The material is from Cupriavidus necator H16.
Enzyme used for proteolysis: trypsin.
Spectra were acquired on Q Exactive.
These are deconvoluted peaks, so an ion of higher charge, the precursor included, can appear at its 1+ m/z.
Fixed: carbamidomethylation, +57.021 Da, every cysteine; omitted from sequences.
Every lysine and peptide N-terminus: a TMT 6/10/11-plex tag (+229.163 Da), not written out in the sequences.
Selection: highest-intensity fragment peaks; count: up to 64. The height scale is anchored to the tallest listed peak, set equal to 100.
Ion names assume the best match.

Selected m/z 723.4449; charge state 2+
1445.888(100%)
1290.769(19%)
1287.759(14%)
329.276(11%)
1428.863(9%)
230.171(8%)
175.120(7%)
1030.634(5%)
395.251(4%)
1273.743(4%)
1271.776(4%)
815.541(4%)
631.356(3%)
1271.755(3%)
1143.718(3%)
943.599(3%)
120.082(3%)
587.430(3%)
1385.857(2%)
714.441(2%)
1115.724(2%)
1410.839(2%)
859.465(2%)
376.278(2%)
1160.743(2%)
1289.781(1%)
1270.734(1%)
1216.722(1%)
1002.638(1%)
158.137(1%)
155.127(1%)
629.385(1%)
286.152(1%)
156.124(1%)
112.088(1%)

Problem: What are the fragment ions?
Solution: 175.120 -> y1 | 631.356 -> y5 | 859.465 -> y7 | 587.430 -> b1 | 815.541 -> b3 | 943.599 -> b4 | 1030.634 -> b5 | 1143.718 -> b6 | 1271.776 -> b7 | 286.152 -> y2-NH3 | 1002.638 -> a5 | 1115.724 -> a6 | 714.441 -> parent-H2O++ | 1445.888 -> parent | 112.088 -> immonium R-NH3 | 230.171 -> whole tag

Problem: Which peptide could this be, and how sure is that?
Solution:
* KVEQSLQR [0.99]

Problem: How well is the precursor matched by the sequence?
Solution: The computed m/z is 723.4457; the error is therefore -1.0 ppm.

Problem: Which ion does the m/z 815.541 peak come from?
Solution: m/z 815.541 is due to b3, that is, the first 3 residues (KVE), charge 1+.

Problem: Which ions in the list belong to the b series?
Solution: b1, b3, b4, b5, b6 and b7.

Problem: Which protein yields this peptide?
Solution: RNA polymerase-binding transcription factor DksA (dksA1, Q0KF75), residues 175 to 182 (not unique: other genes encoding it, 1).